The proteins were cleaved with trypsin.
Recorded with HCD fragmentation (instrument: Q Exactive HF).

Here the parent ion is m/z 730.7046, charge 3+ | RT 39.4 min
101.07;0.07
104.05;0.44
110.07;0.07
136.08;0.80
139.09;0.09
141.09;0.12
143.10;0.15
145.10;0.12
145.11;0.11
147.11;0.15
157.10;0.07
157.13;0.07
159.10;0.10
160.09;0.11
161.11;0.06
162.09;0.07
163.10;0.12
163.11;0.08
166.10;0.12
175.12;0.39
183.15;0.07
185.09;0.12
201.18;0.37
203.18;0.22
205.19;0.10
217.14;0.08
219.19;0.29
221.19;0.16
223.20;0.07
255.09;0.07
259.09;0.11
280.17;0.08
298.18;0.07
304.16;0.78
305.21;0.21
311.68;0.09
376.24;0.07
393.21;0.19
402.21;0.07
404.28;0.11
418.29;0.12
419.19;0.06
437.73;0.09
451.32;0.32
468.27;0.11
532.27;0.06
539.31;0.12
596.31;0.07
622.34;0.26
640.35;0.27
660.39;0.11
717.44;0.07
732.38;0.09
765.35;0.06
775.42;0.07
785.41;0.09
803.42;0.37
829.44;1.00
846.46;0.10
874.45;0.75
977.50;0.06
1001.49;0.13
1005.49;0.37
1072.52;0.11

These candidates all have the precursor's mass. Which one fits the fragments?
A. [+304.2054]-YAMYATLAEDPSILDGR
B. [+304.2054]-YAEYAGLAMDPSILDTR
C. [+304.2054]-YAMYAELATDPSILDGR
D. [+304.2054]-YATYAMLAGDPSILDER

Option D: [+304.2054]-YATYAMLAGDPSILDER.

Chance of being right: 0.99
Ions assigned:
104.05  M immonium
136.08  Y immonium
157.10  internal PS-CO
175.12  y1
185.09  internal PS
280.17  internal PSI-H2O
298.18  internal PSI
304.16  y2
419.19  y3
468.27  b1
532.27  y4
539.31  b2
622.34  b3-H2O
640.35  b3
732.38  y6
775.42  a4
785.41  b4-H2O
803.42  b4
829.44  y7
846.46  a5
874.45  b5
977.50  a6
1001.49  y9
1005.49  b6
1072.52  y10